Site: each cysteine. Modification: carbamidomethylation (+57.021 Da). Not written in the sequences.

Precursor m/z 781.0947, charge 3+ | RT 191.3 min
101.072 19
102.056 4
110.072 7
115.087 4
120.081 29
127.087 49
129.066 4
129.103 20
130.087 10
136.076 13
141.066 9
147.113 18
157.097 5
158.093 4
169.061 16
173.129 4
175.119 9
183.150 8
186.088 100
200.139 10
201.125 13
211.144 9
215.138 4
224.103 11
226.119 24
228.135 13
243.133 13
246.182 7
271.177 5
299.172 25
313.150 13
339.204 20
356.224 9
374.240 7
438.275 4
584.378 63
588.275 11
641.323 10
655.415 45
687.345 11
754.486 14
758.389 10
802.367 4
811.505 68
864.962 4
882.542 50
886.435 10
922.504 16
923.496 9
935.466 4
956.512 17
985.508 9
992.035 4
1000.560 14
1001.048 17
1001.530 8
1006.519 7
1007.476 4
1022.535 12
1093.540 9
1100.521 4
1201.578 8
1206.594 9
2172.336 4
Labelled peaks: 147.113 y1, 246.182 y2, 374.240 y3, 584.378 y5, 655.415 y6, 754.486 y7, 811.505 y8, 882.542 y9, 186.088 b2, 299.172 b3, 758.389 b7, 886.435 b8, 985.508 b9, 1201.578 b11, 129.103 y1-H2O, 130.087 y1-NH3, 169.061 b2-NH3, 158.093 a2, 271.177 a3, 129.066 internal AG, 157.097 internal GV, 183.150 internal LP-CO, 200.139 internal NL-CO, 211.144 internal LP, 226.119 internal PQ, 228.135 internal NL, 313.150 internal PQS, 339.204 internal LPQ, 438.275 internal PLQV, 588.275 internal PQSFQ, 687.345 internal PQSFQV, 101.072 imm(Q), 120.081 imm(F)
Candidate peptides: {"ANLPQSFQVDTSK[+43.0058]AGVAPLQVK": "confident"}
Mods: carbamylation on K13
Precursor mass error: +7.9 ppm
Explained intensity: 69%
Protein: Filamin-A (FLNA, P21333)
Observed mass: 2340.262 Da
Order taken from the database: A1-N2, P4-F7, D10-T11, S12-K13, P18-L19

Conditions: Species of origin: Homo sapiens. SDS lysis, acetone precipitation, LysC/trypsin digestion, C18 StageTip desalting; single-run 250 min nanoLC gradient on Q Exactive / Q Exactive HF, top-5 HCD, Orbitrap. Sample conditions: material: cell line; strain: IGROV1CP. Proteins were proteolysed with trypsin. Method used for fragmentation: HCD.